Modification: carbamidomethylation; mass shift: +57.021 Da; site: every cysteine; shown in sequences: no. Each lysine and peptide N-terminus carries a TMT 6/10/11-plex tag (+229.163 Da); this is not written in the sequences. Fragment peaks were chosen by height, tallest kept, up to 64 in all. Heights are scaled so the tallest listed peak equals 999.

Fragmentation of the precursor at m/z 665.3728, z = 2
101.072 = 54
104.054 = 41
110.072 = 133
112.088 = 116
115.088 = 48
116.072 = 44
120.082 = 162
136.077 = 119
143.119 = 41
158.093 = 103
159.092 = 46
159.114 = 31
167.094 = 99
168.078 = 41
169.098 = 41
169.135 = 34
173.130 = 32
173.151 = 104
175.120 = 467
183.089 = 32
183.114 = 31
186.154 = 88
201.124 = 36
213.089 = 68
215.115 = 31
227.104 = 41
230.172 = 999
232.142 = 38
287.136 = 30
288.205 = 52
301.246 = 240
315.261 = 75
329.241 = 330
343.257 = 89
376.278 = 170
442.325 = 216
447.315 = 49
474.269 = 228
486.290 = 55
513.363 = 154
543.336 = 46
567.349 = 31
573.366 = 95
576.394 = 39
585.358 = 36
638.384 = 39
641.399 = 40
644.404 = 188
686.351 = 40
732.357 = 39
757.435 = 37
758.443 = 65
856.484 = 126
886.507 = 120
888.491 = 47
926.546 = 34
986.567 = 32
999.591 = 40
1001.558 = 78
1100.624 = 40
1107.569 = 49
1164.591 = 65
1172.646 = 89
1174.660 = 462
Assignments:
m/z 175.120: y1+ +R
m/z 474.269: y4+ +VAE
m/z 686.351: y6+ +PD
m/z 329.241: b1+ +V
m/z 442.325: b2+ +L
m/z 513.363: b3+ +A
m/z 644.404: b4+ +M
m/z 856.484: b6+ +PD
m/z 158.093: y1-NH3+
m/z 287.136: y2-NH3+
m/z 301.246: a1+
m/z 104.054: M immonium
m/z 112.088: R-NH3 immonium
m/z 230.172: tag ion
Peptide matches: {"VLAMPDVAER": 0.99}
Formula: C55[13C]4H101N14[15N]O17S
Monoisotopic mass: 1328.7325 Da
Mass error: -1.1 ppm
Explained intensity: 49%
Backbone bonds with an ion: 6 of 9
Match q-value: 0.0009
Protein: Probable extra-cytoplasmic solute receptor (H16_A3203, Q0K6U3)
Residues: 272-281
Protein's organism: Cupriavidus necator
Order taken from the database: P5-D6, V7-E9

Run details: Derived from Cupriavidus necator H16. Conditions of this sample: strain: H16; material: cells. Enzyme: trypsin. The instrument in this experiment was Q Exactive. The peak lists were processed by MaxQuant, which moves fragments of known charge to their 1+ m/z.